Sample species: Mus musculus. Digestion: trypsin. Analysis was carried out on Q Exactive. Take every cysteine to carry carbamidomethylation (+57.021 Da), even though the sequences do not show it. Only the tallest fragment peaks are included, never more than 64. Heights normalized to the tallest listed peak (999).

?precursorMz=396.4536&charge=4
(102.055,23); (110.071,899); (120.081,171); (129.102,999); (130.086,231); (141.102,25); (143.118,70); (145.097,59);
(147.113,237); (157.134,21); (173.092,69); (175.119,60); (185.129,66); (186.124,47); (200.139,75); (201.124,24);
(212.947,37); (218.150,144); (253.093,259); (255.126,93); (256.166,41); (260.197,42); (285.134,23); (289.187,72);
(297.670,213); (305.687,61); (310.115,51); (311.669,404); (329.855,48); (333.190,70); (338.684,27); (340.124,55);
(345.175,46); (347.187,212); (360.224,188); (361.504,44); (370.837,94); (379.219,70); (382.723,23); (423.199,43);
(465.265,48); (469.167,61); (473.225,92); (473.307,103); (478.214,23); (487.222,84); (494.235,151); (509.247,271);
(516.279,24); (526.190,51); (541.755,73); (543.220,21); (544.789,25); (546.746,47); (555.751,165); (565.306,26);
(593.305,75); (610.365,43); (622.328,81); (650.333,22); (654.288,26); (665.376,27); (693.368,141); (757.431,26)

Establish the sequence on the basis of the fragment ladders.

The precursor m/z of 396.4536 at charge 4+ translates to a neutral mass of 1581.785 Da.

Here is the y series, read from the C-terminus and starting from water plus a proton (19.018):
y1 147.113: +128.095 = K
y2 218.150: +71.037 = A
y3 289.187: +71.037 = A
y4 360.224: +71.037 = A
y5 473.307: +113.083 = L/I
y6 610.365: +137.058 = H
y7 757.431: +147.066 = F
The last y ion falls 825.36 short of MH+, which corresponds to residues left unassigned

The b ions, taken from the N-terminus, build up from a proton (1.007):
b2 253.093: +252.086 = a gap (could be D + H, in either order)
b3 340.124: +87.031 = S
b4 469.167: +129.043 = E
b5 526.190: +57.023 = G
b6 654.288: +128.098 = K

Across the two ladders, b 654.288 to the complement of y 757.431: 172.08 = a gap (could be A + T, in either order)

So far the sequence reads [gap 252.086]SEGK[gap 172.08]FHLAAAK, with masses in place of the unread parts. Each L may be isoleucine.

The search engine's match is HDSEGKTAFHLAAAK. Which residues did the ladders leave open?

252.086 Da is HD, whose residues add up to 252.086.
172.08 Da is TA, whose residues add up to 172.085.
Peptide mass: 1581.790 Da (calculated).

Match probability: 99%
Matched peaks: 147.113: y1+, 218.150: y2+, 289.187: y3+, 145.097: y3++, 360.224: y4+, 473.307: y5+, 610.365: y6+, 305.687: y6++, 757.431: y7+, 379.219: y7++, 465.265: y9++, 253.093: b2+, 340.124: b3+, 469.167: b4+, 526.190: b5+, 654.288: b6+, 487.222: b9++, 555.751: b10++, 370.837: b10+++, 129.102: y1-H2O+, 130.086: y1-NH3+, 200.139: y2-H2O+, 201.124: y2-NH3+, 478.214: b9-H2O++, 546.746: b10-H2O++, 157.134: internal-LA-CO, 173.092: internal-TA, 185.129: internal-LA, 186.124: internal-GK, 256.166: internal-LAA, 285.134: internal-FH, 102.055: Imm-E, 110.071: Imm-H, 120.081: Imm-F